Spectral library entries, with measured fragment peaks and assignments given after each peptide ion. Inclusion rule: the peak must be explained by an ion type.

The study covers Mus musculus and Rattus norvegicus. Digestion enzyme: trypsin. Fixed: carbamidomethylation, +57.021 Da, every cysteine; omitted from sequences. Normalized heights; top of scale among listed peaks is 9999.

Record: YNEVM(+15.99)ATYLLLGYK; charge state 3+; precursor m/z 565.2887
129.102   1069 y1-H2O, 130.086   728 y1-NH3, 136.075   9999 immonium Y, 147.112   1352 y1
199.180   559 int. LL-CO, 219.079   329 int. M(+15.99)A, 227.175   513 int. LL, 244.092   577 int. NE
249.159   439 int. YL-CO, 261.087   512 b2-NH3, 277.155   412 int. YL, 278.113   956 b2
284.196   385 int. LLG, 310.176   674 y2, 343.158   346 int. NEV, 367.196   2357 y3
407.156   741 b3, 447.258   310 int. LLGY, 480.280   2688 y4, 506.220   785 b4
593.364   2448 y5, 653.258   529 b5, 706.448   1941 y6, 807.335   424 b7-H2O
869.510   1813 y7, 1023.576   449 y9-H2O
Assignment confidence: 0.99

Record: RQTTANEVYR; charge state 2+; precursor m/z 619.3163
112.087   711 immonium R-NH3, 136.076   1119 immonium Y, 157.108   1843 y1-H2O, 158.091   571 y1-NH3
175.119   3391 y1, 321.155   1560 y2-NH3, 401.197   448 b7(2+), 437.249   1483 y3
610.310   1078 precursor-H2O(2+), 610.803   9999 precursor-NH3(2+), 672.337   708 b6, 773.379   641 a7
784.353   466 b7-NH3, 801.386   2758 b7, 872.449   387 a8, 900.451   1680 b8
953.461   838 y8, 1035.528   969 a9, 1063.514   1487 b9, 1081.523   2102 y9
Assignment confidence: 0.99